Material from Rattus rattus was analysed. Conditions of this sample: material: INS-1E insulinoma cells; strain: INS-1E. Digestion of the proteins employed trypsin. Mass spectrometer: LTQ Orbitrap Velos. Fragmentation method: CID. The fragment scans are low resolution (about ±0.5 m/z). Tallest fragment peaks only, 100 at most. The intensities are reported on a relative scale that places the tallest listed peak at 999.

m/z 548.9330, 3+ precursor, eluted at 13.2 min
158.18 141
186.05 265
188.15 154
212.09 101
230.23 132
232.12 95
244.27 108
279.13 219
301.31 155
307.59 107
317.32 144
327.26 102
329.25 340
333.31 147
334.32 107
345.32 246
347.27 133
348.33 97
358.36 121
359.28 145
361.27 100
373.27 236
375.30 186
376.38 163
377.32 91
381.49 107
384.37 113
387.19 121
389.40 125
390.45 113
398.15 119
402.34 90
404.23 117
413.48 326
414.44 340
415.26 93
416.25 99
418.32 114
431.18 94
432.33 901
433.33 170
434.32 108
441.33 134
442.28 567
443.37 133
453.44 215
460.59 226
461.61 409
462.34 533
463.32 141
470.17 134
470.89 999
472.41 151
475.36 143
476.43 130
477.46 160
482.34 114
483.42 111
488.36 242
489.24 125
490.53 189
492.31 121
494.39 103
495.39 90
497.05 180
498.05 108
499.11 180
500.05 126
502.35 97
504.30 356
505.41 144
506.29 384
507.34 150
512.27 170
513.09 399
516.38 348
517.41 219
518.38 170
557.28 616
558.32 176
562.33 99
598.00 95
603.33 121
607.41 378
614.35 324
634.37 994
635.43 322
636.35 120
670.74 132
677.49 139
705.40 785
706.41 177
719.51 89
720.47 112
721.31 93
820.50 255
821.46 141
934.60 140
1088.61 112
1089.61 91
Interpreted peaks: {"y3+": 375.30, "y4+": 432.33, "y6+": 634.37, "y7+": 705.40, "y8+": 820.50, "y10++": 516.38, "y11+": 1088.61, "b1+": 442.28, "b2+": 557.28, "b3+": 614.35, "b5++": 413.48, "b6++": 470.89, "b7++": 506.29, "b9++": 607.41, "y1-NH3+": 158.18, "a1+": 414.44, "y4+ isotope": 433.33, "b1+ isotope": 443.37, "b2+ isotope": 558.32, "y6+ isotope": 635.43, "y7+ isotope": 706.41, "y8+ isotope": 821.46, "y11+ isotope": 1089.61}
Proposed peptide: (itraq8)-HN(deam)GPNDASDGTVR (good, 95%)
Chemical formula: C59[13C]7H105N22[15N]O26; Intensity explained: 43%; Neutral mass: 1643.777 Da